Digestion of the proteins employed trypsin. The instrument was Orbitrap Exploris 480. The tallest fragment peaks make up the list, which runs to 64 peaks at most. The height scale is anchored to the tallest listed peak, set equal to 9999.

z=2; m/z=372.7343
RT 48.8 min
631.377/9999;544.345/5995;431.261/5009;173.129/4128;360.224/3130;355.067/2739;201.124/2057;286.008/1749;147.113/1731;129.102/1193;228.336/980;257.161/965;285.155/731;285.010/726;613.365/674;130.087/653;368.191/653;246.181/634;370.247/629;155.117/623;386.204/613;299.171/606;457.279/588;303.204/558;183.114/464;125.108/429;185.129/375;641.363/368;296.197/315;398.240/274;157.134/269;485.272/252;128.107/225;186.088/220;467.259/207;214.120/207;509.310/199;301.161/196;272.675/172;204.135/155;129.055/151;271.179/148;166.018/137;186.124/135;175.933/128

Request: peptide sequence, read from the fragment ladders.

Neutral precursor mass: 743.454 Da, from m/z 372.7343 at charge 2+.

y ions in order from the C-terminus, measured from water plus a proton (19.018):
y1 147.113: +128.095 = K
y2 246.181: +99.068 = V
y3 303.204: +57.023 = G
y4 360.224: +57.020 = G
y5 431.261: +71.037 = A
y6 544.345: +113.084 = L/I
y7 631.377: +87.032 = S
From the end of the y ladder to the whole peptide (MH+): 113.08 = L/I

This spectrum was matched to LSLAGGVK, which has a computed mass of 743.454 Da. Note that the steps do not separate L from I.

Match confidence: firm, 99%
Labelled peaks:
* 129.102 = y1-18
* 130.087 = y1-17
* 147.113 = y1
* 157.134 = internal LA-28
* 173.129 = a2
* 183.114 = b2-18
* 185.129 = internal LA
* 186.088 = internal AGG
* 201.124 = b2
* 214.120 = internal GGV
* 246.181 = y2
* 272.675 = y6(2+)
* 285.155 = internal AGGV
* 296.197 = b3-18
* 299.171 = internal LAGG
* 303.204 = y3
* 360.224 = y4
* 431.261 = y5
* 544.345 = y6
* 613.365 = y7-18
* 631.377 = y7